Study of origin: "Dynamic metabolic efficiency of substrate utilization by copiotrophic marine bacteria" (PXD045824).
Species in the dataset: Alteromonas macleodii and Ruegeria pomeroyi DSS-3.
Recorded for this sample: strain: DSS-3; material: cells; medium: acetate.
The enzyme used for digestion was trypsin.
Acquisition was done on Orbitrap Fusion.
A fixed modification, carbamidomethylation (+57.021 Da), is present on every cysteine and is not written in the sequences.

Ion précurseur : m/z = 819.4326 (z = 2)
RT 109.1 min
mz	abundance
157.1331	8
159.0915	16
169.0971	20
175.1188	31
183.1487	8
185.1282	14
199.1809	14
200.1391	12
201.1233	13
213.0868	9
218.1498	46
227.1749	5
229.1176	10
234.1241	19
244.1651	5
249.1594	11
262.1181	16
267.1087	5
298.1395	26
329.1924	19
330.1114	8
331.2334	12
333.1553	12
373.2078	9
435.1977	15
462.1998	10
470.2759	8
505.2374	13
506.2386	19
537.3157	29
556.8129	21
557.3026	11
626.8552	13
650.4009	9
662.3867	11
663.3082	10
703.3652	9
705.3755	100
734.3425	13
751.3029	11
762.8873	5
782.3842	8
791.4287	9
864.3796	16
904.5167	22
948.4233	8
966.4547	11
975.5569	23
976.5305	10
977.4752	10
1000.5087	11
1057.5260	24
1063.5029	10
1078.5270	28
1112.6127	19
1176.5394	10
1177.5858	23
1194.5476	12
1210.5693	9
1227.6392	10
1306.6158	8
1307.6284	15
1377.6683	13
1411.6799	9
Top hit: IDPAEHAIESMLIAK (prob. 99%)
Modified residues: none
Formula: C72H120N18O23S
Monoisotopic mass: 1636.8494 Da
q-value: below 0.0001
Measured neutral mass: 1636.851 Da
Residues whose order the peaks leave open: P3-E5, A14-K15
Peak annotations: 200.1391 is y2-H2O; 201.1233 is a2; 218.1498 is y2; 229.1176 is b2; 298.1395 is PAE internal; 331.2334 is y3; 435.1977 is PAEH internal; 506.2386 is PAEHA internal; 556.8129 is y10++; 662.3867 is y6; 663.3082 is b6; 705.3755 is y13++; 734.3425 is b7; 762.8873 is y14++; 791.4287 is y7; 904.5167 is y8; 975.5569 is y9; 1063.5029 is b10; 1112.6127 is y10; 1176.5394 is b11-H2O; 1194.5476 is b11; 1307.6284 is b12